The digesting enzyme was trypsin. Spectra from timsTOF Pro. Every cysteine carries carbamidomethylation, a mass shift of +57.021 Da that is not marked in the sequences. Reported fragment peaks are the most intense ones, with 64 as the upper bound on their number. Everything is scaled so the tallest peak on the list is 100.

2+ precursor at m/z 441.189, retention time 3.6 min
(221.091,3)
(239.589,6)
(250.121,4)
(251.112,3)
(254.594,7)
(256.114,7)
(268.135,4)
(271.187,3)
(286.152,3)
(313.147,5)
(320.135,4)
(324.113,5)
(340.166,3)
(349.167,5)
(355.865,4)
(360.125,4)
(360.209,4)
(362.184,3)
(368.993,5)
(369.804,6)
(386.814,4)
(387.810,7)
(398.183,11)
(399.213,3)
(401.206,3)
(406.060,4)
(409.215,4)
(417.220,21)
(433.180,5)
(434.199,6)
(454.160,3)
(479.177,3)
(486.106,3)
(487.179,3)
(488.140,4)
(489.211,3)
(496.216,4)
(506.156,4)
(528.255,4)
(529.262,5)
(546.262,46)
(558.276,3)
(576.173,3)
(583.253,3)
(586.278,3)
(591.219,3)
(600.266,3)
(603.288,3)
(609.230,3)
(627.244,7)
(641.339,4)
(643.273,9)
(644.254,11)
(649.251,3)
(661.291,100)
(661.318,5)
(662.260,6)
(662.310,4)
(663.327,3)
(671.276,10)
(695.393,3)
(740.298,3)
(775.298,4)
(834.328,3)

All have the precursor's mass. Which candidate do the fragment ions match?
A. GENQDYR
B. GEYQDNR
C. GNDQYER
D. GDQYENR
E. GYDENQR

Answer: E
Matching the b and y ions to the spectrum gives 0 for A, 0 for B, 0 for C, 0 for D and 4 for E.

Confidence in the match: high, 95%
Ion assignments:
y(3): 417.220
y(4): 546.262
y(5): 661.291
b(2): 221.091
y(2)-NH3: 286.152
y(3)-H2O: 399.213
y(4)-H2O: 528.255
y(5)-H2O: 643.273
y(5)-NH3: 644.254
int DENQ: 487.179